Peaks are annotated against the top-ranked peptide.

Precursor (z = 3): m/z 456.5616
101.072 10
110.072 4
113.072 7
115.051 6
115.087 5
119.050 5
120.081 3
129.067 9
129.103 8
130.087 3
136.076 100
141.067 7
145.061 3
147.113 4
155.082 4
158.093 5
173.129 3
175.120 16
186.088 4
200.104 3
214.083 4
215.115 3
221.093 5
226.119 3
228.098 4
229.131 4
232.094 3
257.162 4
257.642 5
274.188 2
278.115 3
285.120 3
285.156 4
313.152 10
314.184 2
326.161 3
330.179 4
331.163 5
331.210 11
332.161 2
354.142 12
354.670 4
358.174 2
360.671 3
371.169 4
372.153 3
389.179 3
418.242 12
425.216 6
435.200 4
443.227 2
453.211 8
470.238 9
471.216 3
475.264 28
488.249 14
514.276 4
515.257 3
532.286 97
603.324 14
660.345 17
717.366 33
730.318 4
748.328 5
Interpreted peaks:
y1 +R	175.120
y2 +V	274.188
y3 +G	331.210
y4 +S	418.242
y5 +G	475.264
y6 +G	532.286
y7 +A	603.324
y8 +G	660.345
y9 +G	717.366
b4	389.179
b5 +V	488.249
b6(2+) +Y	326.161
b7(2+) +G	354.670
y1-NH3	158.093
y2-NH3	257.162
y3-NH3	314.184
y5-H2O(2+)	229.131
y6-H2O	514.276
y6-NH3	515.257
y6-H2O(2+)	257.642
b2-NH3	228.098
b3-NH3	285.120
b4-H2O	371.169
b4-NH3	372.153
b4-H2O(2+)	186.088
b5-H2O	470.238
b8-NH3	748.328
internal GA-CO	101.072
internal GG	115.051
internal GA	129.067
internal SG	145.061
internal SGS-H2O	214.083
internal YG	221.093
internal SGS	232.094
internal YGG	278.115
internal SGSV	331.163
immonium Y	136.076
Putative IDs:
1. R(cit)SGSVYGGAGGSGVR, 0.90
Mods: citrullination on R1
Molecular formula: C55H90N20O21
Calculated mass: 1366.6589 Da
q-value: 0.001
From protein: Keratin, type I cytoskeletal 13-like (LOC115575999, A0A671WEC4)
Position in protein: 22-36
Taxon: Sparus aurata
Neutral mass: 1366.663 Da
Residues the ladder does not order: R1-S4

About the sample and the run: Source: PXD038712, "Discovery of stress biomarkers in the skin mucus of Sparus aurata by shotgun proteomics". The sample under study is from Sparus aurata. Sample conditions: material: skin mucus; treatment: hypoxia. Digestion: trypsin. Recorded on Q Exactive.